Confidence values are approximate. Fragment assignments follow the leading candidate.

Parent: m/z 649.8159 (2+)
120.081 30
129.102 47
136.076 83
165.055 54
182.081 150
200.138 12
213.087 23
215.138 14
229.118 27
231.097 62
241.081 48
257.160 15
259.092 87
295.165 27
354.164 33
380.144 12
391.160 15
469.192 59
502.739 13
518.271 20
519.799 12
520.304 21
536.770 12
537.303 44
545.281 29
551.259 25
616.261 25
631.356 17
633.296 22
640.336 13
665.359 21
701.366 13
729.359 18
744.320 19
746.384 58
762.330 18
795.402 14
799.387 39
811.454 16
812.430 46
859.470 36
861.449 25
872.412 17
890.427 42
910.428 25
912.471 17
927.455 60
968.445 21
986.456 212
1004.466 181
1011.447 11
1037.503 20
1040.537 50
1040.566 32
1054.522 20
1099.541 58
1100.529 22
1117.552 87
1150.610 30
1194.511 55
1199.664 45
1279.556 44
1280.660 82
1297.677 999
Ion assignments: y1 +Y (182.081) | y2 +I (295.165) | y4 +KN (537.303) | y5 +Q (665.359) | y6 +F (812.430) | y7 +D (927.455) | y8 +L (1040.537) | b2 +EE (259.092) | b6 (762.330) | b7 +K (890.427) | b8 +N (1004.466) | b8++ (502.739) | b9 +I (1117.552) | y6-NH3 (795.402) | y7-NH3 (910.428) | b2-H2O (241.081) | b3-H2O (354.164) | b4-H2O (469.192) | b5-H2O (616.261) | b6-H2O (744.320) | b7-H2O (872.412) | b8-H2O (986.456) | b9-H2O (1099.541) | b9-NH3 (1100.529) | a2 (231.097) | internal LD (229.118) | internal QK (257.160) | internal DFQ (391.160) | internal FQKN (518.271) | imm F (120.081) | imm Y (136.076)
Likeliest peptide: EELDFQKNIY, 99%
Elemental formula: C59H87N13O20
Error: -1.4 ppm
Share of listed intensity explained: 46%
Source protein: Prelamin-A/C (LMNA, P02545)
Protein positions: 202-211
Observed mass: 1297.617 Da

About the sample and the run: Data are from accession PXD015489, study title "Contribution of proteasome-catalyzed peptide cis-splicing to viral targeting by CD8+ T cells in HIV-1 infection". In terms of species, the sample is from Homo sapiens. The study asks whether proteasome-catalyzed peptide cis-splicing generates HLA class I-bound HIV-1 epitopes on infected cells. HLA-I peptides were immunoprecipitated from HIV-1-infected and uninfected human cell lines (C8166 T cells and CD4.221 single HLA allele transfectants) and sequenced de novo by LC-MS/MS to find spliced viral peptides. Sample conditions: strain: C8166; material: T cell line cells; treatment: uninfected; extract: HLA class I-bound peptides (W6/32 immunoprecipitation). A protease was not used on the sample before the peptides were measured. The spectra were recorded on Orbitrap Fusion Lumos.